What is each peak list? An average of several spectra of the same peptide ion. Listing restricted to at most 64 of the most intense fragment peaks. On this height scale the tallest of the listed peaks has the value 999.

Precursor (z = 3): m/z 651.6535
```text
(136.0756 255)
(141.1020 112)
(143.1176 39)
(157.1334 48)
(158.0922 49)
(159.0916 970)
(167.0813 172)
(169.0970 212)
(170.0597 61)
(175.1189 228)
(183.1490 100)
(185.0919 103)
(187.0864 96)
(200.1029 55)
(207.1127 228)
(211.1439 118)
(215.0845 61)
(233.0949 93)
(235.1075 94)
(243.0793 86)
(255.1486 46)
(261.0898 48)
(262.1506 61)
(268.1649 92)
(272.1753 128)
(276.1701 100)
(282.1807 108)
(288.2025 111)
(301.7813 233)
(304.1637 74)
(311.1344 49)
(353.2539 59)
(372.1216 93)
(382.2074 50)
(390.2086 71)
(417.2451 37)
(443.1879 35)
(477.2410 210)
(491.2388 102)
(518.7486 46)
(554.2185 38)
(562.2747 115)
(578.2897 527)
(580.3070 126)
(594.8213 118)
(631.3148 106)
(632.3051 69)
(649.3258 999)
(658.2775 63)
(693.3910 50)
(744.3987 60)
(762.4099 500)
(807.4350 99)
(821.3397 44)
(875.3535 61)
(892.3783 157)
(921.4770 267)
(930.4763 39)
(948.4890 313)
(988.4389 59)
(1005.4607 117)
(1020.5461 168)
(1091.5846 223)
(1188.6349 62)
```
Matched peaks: {"y1 +R": 175.1189, "y2 +S": 262.1506, "y3 +Q": 390.2086, "y4 +S": 477.2410, "y5 +T": 578.2897, "y6 +A": 649.3258, "y7 +L": 762.4099, "y8 +W": 948.4890, "b2 +AY": 235.1075, "b7": 821.3397, "b8 +A": 892.3783, "b9 +L": 1005.4607, "y1-NH3": 158.0922, "y6-H2O": 631.3148, "y6-NH3": 632.3051, "y7-H2O": 744.3987, "y8-H2O": 930.4763, "b8-NH3": 875.3535, "b9-NH3": 988.4389, "a2": 207.1127, "int QENA": 443.1879, "immonium Y": 136.0756, "immonium W": 159.0916}
Leading candidate: AYSQQENALWLATSQSR
Reliability: confident
Modified residues: none; Monoisotopic mass: 1951.9388 Da; Matched intensity: 56%; Bond coverage: 11 of 16; Taxon: Escherichia coli; Residues whose order the peaks leave open: A1-Y2, S3-N7

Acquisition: Sample from Escherichia coli. Fragmented by HCD.